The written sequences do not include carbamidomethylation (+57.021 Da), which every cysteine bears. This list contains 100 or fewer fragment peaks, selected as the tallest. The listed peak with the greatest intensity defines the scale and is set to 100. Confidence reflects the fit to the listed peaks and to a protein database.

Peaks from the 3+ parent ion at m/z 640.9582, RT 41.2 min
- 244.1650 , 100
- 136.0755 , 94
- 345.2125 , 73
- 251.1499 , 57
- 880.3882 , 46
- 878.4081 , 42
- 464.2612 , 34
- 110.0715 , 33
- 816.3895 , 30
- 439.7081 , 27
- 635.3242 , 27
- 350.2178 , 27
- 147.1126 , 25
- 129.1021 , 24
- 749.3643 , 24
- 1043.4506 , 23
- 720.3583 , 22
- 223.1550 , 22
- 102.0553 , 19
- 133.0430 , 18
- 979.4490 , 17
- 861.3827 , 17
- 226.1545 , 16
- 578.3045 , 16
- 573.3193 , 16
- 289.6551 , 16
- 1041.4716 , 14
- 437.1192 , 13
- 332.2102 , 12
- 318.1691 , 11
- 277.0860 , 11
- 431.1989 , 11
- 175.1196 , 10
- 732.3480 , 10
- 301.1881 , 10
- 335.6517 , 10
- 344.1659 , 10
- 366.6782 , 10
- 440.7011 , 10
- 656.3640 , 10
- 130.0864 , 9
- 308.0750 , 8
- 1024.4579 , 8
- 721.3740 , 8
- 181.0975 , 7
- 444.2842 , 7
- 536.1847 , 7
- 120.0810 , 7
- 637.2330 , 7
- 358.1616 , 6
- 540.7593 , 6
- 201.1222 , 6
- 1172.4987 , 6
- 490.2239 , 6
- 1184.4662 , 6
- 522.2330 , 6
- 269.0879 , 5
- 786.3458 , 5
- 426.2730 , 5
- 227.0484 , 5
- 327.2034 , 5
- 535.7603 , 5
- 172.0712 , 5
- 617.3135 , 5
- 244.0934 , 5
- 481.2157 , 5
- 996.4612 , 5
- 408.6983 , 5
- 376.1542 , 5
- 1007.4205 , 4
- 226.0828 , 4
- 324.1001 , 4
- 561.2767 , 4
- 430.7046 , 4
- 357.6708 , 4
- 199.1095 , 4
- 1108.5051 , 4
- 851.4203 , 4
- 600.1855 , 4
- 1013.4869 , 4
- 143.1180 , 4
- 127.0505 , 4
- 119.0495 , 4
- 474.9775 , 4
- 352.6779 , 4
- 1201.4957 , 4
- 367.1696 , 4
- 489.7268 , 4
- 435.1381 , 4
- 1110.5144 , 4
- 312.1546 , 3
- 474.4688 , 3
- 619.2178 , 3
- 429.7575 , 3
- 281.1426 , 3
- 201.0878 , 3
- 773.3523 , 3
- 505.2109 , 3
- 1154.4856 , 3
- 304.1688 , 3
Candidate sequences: {"HLVNNGNEYCM[+15.9949]EVTPK": "very strong, 99%"}
Mods: oxidation on M11 | Chemical formula: C80H125N23O28S2 | Calculated monoisotopic mass: 1919.8506 Da | Precursor error: +1.1 ppm | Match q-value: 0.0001 | Source protein: UTP--glucose-1-phosphate uridylyltransferase (AXG93_267s1180, A0A176VMI2) | Residues: 240-255 | Taxon: Marchantia polymorpha | Neutral mass: 1919.853 Da | Order taken from the database: H1-L2
Annotated peaks: 244.1650 = y2, 136.0755 = Imm-Y, 345.2125 = y3, 251.1499 = b2, 880.3882 = y7, 878.4081 = b8, 464.2612 = b4, 110.0715 = Imm-H, 816.3895 = y7-CH4SO, 439.7081 = b8^2, 635.3242 = b6, 350.2178 = b3, 147.1126 = y1, 129.1021 = y1-H2O, 749.3643 = b7, 1043.4506 = y8, 720.3583 = y6, 223.1550 = a2, 102.0553 = Imm-E, 133.0430 = Imm-C(cam), 979.4490 = y8-CH4SO, 861.3827 = b8-NH3, 226.1545 = y2-H2O, 578.3045 = b5, 573.3193 = y5, 289.6551 = b5^2, 1041.4716 = b9, 332.2102 = b3-H2O, 318.1691 = b6^2, 277.0860 = int(M[+15.9949]E), 431.1989 = b8-NH3^2, 366.6782 = b7-NH3^2, 440.7011 = y7^2, 656.3640 = y6-CH4SO, 130.0864 = y1-NH3, 308.0750 = int(CM[+15.9949]), 721.3740 = a7, 444.2842 = y4, 536.1847 = int(CM[+15.9949]EV), 201.1222 = int(VT), 1172.4987 = y9, 1184.4662 = b10-NH3, 522.2330 = y8^2, 426.2730 = y4-H2O, 327.2034 = y3-H2O, 172.0712 = int(NG), 617.3135 = b6-H2O, 244.0934 = int(NE), 408.6983 = y7-CH4SO^2, 376.1542 = int(M[+15.9949]EV), 226.0828 = int(NE-H2O), 324.1001 = int(YC), 561.2767 = b5-NH3, 430.7046 = b8-H2O^2, 1201.4957 = b10, 281.1426 = b5-NH3^2, 1154.4856 = y9-H2O

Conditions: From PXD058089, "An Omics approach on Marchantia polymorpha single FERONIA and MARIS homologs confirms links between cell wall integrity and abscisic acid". The sample originates from Marchantia polymorpha. Sample conditions: run type: fraction series; material: thallus with rhizoids; pooled conditions: Tak-1, Tak-2, Mpfer-1, Mpmri-1; extract: strong cation exchange fractionation; fraction: SCX fraction 7. Digested with trypsin. Data were collected with HCD fragmentation on Q Exactive Plus.